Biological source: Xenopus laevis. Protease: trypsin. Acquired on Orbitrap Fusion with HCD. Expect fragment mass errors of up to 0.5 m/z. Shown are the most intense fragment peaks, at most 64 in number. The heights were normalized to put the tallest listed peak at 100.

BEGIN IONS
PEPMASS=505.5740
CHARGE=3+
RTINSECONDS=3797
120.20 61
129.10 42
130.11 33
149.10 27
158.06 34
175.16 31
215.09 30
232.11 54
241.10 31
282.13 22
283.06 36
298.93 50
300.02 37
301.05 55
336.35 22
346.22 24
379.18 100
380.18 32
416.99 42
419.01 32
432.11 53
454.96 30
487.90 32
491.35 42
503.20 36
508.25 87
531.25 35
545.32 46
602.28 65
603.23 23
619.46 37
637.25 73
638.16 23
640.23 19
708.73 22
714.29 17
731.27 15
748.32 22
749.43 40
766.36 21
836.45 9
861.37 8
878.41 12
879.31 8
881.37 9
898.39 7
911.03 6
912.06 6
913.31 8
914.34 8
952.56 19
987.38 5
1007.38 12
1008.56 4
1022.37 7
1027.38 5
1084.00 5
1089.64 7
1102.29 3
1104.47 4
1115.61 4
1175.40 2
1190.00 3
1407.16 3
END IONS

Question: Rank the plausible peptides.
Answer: FFHVAFEEEFGR
Est. probability: 0.99

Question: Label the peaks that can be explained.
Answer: 175.16 is y1, 232.11 is y2, 379.18 is y3, 508.25 is y4, 637.25 is y5, 766.36 is y6, 913.31 is y7, 432.11 is b3, 531.25 is b4, 602.28 is b5, 749.43 is b6, 878.41 is b7, 1007.38 is b8, 158.06 is y1-NH3, 215.09 is y2-NH3, 748.32 is y6-H2O, 731.27 is b6-H2O, 120.20 is immonium F, 380.18 is y3 iso1, 603.23 is b5 iso1, 638.16 is y5 iso1, 879.31 is b7 iso1, 1008.56 is b8 iso1

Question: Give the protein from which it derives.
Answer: Eukaryotic translation initiation factor 3 subunit I (eif3i, Q66J51), residues 269 to 280; it is shared, with other genes numbering 1.

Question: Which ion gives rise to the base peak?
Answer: The ion observed at m/z 379.18 is y3. It represents the last 3 residues (FGR), charge 1+.